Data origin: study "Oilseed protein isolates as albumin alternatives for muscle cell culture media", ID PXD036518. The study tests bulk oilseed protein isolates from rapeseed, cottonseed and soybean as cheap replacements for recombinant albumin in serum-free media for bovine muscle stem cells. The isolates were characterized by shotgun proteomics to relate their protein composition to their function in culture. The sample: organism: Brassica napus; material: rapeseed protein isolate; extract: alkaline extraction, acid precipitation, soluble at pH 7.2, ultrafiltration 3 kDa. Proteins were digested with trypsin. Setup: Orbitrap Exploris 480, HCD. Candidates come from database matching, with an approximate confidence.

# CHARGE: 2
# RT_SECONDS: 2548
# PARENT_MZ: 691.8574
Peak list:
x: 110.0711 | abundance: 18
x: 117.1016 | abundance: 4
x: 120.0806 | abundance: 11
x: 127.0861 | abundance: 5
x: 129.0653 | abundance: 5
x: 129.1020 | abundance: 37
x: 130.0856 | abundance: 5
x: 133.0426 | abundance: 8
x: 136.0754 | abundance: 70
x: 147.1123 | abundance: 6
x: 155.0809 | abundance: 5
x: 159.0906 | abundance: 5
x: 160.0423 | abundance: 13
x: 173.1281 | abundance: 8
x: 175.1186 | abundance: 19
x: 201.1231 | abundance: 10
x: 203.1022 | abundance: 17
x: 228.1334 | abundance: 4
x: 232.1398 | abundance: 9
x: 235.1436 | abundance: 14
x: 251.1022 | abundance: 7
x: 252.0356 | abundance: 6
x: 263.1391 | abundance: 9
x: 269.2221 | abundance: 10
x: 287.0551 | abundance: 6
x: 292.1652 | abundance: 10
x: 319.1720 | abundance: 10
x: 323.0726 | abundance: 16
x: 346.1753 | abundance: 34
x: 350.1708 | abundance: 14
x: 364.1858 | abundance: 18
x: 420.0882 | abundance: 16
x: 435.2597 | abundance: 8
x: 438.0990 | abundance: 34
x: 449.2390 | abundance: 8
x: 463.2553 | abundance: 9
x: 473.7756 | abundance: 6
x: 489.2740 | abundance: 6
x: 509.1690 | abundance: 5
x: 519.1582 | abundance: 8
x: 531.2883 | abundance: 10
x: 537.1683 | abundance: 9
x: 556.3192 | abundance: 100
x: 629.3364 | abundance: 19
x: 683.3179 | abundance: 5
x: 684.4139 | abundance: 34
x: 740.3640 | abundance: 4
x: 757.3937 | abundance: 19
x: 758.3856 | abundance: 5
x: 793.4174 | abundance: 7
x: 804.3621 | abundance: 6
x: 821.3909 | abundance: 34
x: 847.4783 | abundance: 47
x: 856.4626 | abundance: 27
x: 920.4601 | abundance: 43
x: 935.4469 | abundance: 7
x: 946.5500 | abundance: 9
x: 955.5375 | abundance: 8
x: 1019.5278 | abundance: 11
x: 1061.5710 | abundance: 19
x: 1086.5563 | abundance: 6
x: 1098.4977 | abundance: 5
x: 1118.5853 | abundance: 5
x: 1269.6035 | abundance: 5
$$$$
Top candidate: ISYVVQGM(+15.99)GISGR (prob. 99%)
Calculated monoisotopic mass: 1381.7024 Da | Share of listed intensity explained: 41% | Cleavages seen: 8 of 12 | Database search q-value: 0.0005
Peak labels: 136.0754 imm. Y, 920.4601 y9, 346.1753 b3-H2O, 821.3909 y8, 856.4626 y9-CH4SO, 629.3364 y7-CH4SO, 757.3937 y8-CH4SO, 175.1186 y1, 364.1858 b3, 350.1708 int SYV, 1019.5278 y10, 201.1231 b2, 319.1720 y3, 232.1398 y2, 463.2553 b4, 449.2390 int SYVV, 173.1281 a2, 435.2597 a4, 804.3621 y8-NH3, 489.2740 y5, 1118.5853 y11-CH4SO